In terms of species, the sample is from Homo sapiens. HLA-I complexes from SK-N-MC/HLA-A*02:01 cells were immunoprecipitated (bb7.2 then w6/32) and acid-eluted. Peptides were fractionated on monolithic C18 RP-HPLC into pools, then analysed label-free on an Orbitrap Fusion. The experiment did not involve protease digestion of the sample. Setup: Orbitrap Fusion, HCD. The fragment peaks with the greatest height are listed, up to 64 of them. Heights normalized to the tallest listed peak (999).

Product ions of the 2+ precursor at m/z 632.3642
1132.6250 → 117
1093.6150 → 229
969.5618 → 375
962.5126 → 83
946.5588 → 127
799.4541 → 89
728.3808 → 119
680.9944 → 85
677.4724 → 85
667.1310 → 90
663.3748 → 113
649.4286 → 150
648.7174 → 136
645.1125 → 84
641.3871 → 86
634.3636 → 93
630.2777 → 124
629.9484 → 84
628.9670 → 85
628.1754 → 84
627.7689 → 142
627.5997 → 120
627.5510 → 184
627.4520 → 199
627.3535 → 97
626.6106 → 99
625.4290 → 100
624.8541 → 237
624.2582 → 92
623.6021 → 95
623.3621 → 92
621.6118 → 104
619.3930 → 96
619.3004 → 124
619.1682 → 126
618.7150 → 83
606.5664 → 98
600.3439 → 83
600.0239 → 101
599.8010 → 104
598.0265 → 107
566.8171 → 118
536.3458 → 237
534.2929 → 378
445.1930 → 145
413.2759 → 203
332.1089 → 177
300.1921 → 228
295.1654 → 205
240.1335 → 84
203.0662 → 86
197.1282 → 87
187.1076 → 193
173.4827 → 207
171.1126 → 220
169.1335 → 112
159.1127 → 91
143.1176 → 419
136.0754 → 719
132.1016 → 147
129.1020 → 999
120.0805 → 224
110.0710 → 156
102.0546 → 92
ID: AVSDELIKLYL
Conf.: very strong
Chemical formula: C59H98N12O18
Precursor error: +1.3 ppm
Bond coverage: 5 of 10
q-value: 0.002
Protein's organism: Homo sapiens
Peak identities: y(1) 132.1016; y(2) 295.1654; y(4) 536.3458; y(5) 649.4286; y(9) 1093.6150; b(2) 171.1126; b(7) 728.3808; b(9) 969.5618; b(10) 1132.6250; b(10)^2 566.8171; b(3)-18 240.1335; a(2) 143.1176; precursor-18^2 623.3621; int(SDE) 332.1089; int(SDEL) 445.1930; imm(E) 102.0546; imm(Y) 136.0754